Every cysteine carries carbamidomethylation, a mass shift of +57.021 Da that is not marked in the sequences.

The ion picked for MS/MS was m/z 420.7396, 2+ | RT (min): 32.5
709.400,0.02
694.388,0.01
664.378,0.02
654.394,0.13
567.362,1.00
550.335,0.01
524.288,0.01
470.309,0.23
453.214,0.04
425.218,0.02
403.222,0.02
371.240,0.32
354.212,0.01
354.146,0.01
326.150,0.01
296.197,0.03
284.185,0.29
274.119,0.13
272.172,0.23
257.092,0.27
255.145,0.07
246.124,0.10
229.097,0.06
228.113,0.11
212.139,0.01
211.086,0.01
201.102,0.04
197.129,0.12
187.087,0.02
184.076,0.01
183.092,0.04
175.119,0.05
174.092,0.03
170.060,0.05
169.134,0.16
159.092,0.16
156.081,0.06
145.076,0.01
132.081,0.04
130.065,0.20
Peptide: WSPVVPR - almost certain, 99%
Chemical formula: C40H61N11O9 | Precursor mass error: -0.9 ppm | Protein: KN motif and ankyrin repeat domain-containing protein 4 (KANK4, Q5T7N3) | Observed mass: 839.465 Da | Residues the ladder does not order: none
Annotation: {"immonium W": 159.09, "internal PV-CO": 169.13, "y1": 175.12, "internal PV": 197.13, "a2": 246.12, "y2-NH3": 255.15, "y2": 272.17, "b2": 274.12, "y5^2": 284.19, "internal PVV": 296.20, "y3-NH3": 354.21, "y3": 371.24, "y4": 470.31, "y5-NH3": 550.34, "y5": 567.36, "y6": 654.39}

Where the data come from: This sample is of Homo sapiens origin. Spectra were acquired by HCD fragmentation.